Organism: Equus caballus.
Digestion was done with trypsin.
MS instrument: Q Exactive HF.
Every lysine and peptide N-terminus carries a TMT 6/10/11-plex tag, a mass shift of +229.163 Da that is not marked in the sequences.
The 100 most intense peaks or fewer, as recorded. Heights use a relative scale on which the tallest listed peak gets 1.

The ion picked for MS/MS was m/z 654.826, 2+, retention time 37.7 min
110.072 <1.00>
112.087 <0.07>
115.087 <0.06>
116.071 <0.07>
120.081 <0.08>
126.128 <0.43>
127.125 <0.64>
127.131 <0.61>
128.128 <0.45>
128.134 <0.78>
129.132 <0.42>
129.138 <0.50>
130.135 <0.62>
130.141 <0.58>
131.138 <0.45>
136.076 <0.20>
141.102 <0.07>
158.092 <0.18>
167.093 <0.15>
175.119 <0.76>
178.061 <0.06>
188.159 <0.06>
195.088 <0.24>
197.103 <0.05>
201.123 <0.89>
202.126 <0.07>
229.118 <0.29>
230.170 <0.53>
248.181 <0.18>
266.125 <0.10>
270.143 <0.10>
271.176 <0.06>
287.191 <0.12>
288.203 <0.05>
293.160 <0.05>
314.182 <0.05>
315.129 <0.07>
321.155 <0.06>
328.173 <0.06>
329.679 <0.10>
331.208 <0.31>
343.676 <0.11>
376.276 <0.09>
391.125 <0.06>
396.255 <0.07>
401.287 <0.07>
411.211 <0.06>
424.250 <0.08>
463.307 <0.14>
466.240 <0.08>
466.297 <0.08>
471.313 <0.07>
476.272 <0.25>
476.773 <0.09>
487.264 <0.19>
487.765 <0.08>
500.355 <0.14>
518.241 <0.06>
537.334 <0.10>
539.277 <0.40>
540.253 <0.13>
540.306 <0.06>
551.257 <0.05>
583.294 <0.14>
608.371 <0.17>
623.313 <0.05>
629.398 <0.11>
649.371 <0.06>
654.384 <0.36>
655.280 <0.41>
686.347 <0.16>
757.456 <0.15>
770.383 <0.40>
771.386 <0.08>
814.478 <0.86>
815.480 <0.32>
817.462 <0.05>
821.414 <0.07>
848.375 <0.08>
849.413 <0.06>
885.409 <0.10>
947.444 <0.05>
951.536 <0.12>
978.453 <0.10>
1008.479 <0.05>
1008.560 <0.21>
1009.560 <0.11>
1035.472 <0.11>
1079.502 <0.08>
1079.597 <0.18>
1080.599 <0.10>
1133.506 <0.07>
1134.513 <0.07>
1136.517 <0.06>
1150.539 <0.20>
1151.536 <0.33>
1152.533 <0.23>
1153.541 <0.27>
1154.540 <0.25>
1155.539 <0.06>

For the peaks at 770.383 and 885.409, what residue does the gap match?
Spacing 115.026 -> aspartate (D), residue mass 115.027.

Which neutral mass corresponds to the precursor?
1307.637 Da [(m/z − 1.00728) × 2].

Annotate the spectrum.
110.072 imm(H)
112.087 imm(R-NH3)
120.081 imm(F)
126.128 reporter ion
127.125 reporter ion
127.131 reporter ion
128.128 reporter ion
128.134 reporter ion
129.132 reporter ion
129.138 reporter ion
130.135 reporter ion
130.141 reporter ion
131.138 reporter ion
136.076 imm(Y)
158.092 y1-NH3
175.119 y1
230.170 whole tag
287.191 b1
314.182 y3-NH3
331.208 y3
343.676 b4++
396.255 a2
424.250 b2
518.241 b7++
539.277 b3
623.313 y5
686.347 b4
770.383 y6
771.386 y6 isotope
821.414 a5
849.413 b5
885.409 y7
978.453 b6
1035.472 b7

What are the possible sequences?
GHDFYEGVR
Chance of being right: 99%

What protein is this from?
3-hydroxyisobutyryl-CoA hydrolase (HIBCH, F7CEN7), residues 351 to 359.

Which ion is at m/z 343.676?
At m/z 343.676: b4++, corresponding to the first 4 residues (GHDF), charge 2+.

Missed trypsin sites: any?
No, none.